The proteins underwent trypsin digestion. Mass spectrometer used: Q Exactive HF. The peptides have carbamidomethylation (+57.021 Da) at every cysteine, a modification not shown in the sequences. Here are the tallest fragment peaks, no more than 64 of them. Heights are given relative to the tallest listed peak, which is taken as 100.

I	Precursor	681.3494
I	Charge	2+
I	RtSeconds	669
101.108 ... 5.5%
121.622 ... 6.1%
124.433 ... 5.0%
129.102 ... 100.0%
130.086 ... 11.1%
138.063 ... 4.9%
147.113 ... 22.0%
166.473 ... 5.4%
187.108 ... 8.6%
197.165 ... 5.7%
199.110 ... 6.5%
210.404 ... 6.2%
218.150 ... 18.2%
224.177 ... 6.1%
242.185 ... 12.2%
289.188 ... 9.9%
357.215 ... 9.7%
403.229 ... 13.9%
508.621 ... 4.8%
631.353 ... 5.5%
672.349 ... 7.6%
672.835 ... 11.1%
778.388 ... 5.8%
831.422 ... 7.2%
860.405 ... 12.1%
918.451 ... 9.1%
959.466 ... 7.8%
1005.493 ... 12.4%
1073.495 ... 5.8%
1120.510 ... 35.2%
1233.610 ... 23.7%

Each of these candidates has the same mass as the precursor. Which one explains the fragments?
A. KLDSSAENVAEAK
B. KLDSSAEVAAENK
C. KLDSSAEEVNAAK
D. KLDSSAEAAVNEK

Answer: C
The b and y ion matches total 10 for A, 9 for B, 15 for C and 9 for D.

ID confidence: very high, 99%
Assigned peaks: y1 147.113, y2 218.150, y3 289.188, y4 403.229, y6 631.353, y8 831.422, y9 918.451, y10 1005.493, y11 1120.510, y12 1233.610, b2 242.185, b3 357.215, b8 860.405, b9 959.466, b10 1073.495, y1-H2O 129.102, y1-NH3 130.086, b2-H2O 224.177, a1 101.108, parent-H2O++ 672.349, parent-NH3++ 672.835